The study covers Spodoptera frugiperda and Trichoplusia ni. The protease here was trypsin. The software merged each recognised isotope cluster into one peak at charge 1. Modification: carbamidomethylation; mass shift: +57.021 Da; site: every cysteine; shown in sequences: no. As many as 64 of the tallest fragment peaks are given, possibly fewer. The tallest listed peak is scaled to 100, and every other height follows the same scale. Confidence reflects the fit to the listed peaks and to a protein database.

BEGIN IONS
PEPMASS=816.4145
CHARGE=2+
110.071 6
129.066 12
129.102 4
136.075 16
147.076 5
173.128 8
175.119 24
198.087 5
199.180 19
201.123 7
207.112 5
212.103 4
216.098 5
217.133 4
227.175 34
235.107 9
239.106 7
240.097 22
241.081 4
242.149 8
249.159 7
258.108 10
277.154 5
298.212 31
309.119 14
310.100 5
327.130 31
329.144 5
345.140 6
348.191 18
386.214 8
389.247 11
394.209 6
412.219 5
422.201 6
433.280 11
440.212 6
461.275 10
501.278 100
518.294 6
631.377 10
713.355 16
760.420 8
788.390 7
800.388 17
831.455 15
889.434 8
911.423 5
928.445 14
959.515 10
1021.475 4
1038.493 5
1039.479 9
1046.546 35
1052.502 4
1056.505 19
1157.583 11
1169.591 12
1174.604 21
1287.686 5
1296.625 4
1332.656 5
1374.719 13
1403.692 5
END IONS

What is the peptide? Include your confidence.
EQSLQSQAELETLR (99%)

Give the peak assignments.
175.119 -> y1 | 240.097 -> b2-H2O | 241.081 -> b2-NH3 | 258.108 -> b2 | 327.130 -> b3-H2O | 329.144 -> int QAE | 345.140 -> b3 | 389.247 -> y3 | 440.212 -> b4-H2O | 518.294 -> y4 | 631.377 -> y5 | 760.420 -> y6 | 831.455 -> y7 | 959.515 -> y8 | 1046.546 -> y9 | 1157.583 -> y10-NH3 | 1174.604 -> y10 | 1287.686 -> y11 | 1374.719 -> y12